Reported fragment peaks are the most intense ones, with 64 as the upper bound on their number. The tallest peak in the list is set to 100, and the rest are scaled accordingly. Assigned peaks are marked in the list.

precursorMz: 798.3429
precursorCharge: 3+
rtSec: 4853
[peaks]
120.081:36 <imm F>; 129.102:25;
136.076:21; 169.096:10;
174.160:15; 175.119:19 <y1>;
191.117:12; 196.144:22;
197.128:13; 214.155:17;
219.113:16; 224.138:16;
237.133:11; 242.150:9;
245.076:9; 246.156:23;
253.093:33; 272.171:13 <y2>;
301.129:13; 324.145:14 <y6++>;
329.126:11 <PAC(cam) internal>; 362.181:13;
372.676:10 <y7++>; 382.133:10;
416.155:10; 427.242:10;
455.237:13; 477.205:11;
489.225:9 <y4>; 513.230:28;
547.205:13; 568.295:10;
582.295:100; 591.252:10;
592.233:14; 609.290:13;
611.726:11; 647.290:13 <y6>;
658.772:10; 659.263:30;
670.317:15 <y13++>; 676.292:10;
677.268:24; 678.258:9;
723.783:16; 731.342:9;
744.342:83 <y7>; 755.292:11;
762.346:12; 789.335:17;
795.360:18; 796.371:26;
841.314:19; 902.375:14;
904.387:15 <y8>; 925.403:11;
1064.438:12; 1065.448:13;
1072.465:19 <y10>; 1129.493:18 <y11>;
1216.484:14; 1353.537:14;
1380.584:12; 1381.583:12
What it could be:
* SSFC(cam)GEMPASPLGPAC(cam)PSAGC(cam)PR - 90%
Mass error: +0.0 ppm | Matched intensity: 25% | Bond coverage: 9 of 22 | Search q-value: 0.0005 | Protein match: Solute carrier family 15 member 3 (SLC15A3, Q8IY34) | Position in protein: 128-150 | Protein's organism: Homo sapiens | Residues whose order the peaks leave open: S1-S10, P11-L12, P14-A15, S18-A19, G20-C21

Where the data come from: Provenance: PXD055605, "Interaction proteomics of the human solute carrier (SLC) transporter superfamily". Organism of origin: Homo sapiens. Sample details: strain: HEK 293 Jump In T-REx; material: cells; genotype: overexpression of strep-HA-tagged SLC15A3; treatment: doxycycline induction; dose: 1 µg/mL doxycycline; time: 24 h induction; medium: high-glucose DMEM with 10% FBS; extract: StrepTactin affinity purification. Protease for the digest: trypsin. Data were collected with HCD fragmentation on Q Exactive.